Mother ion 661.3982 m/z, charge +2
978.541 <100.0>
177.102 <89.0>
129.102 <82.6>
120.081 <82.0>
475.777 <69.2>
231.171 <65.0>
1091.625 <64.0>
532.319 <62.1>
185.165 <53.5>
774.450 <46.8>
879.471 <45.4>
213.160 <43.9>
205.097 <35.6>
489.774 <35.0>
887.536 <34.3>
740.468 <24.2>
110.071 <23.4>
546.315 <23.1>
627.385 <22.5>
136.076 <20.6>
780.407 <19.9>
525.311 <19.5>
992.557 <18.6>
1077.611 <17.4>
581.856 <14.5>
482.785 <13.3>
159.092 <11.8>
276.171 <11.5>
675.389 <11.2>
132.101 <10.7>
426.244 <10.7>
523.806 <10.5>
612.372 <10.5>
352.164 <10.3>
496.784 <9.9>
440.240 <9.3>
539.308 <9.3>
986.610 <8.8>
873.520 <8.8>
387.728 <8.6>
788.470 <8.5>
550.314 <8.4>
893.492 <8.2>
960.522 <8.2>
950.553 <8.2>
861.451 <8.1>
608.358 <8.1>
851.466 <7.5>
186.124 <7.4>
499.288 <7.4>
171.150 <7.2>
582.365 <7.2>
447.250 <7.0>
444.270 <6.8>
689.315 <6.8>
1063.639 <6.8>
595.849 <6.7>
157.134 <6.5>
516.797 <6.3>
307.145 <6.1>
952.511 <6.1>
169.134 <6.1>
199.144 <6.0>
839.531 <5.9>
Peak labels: y1 132.101, y2 231.171, b2 205.097, b3 352.164, b5 608.358, b7 780.407, b8 879.471, b8^2+ 440.240, b9 978.541, b9^2+ 489.774, b10 1091.625, b10^2+ 546.315, b11^2+ 595.849, y2-18 213.160, b9-18 960.522, a2 177.102, a9 950.553, int(VV-28) 171.150, int(KG) 186.124, int(VV) 199.144, int(FK) 276.171, imm F 120.081
Best match: GFFKKGDVVIVL
Match probability: 0.99
Mods: none; Formula: C65H104N14O15; Theoretical neutral mass: 1320.7806 Da; Precursor mass error: +1.0 ppm; Explained intensity: 48%; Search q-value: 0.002; From protein: Pyruvate kinase PKM (PKM, P14618); Taxon: Homo sapiens; Precursor neutral mass: 1320.782 Da

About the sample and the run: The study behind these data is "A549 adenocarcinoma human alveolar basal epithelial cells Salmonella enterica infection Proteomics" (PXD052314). Species in the dataset: Escherichia coli and Homo sapiens. Sample details: strain: A549; material: cells. Take into account that no protease digestion was applied to these peptides. Instrument: Orbitrap Exploris 480; fragmentation: HCD.